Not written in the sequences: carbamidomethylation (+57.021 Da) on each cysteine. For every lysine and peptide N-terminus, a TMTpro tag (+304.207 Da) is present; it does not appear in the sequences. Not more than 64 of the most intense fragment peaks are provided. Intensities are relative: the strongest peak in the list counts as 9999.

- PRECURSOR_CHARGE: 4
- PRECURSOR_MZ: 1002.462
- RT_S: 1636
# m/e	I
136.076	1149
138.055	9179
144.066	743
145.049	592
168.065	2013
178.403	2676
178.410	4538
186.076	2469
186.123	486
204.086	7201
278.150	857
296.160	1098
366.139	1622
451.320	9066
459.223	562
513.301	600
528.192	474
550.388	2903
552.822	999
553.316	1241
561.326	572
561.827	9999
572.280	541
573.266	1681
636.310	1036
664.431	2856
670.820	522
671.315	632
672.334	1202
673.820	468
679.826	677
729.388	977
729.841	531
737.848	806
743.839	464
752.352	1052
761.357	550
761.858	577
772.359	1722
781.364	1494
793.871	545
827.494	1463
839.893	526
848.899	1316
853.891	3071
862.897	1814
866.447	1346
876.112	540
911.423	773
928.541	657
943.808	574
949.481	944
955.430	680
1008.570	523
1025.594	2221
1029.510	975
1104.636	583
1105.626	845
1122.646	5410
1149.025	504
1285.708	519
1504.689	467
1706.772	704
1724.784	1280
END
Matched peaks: nothing assigned
Peptide: unassigned

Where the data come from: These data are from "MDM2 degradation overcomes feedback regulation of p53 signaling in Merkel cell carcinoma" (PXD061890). Organism: Homo sapiens. Proteolysis was carried out with trypsin. Spectra were acquired by HCD fragmentation; the instrument was Orbitrap Fusion Lumos.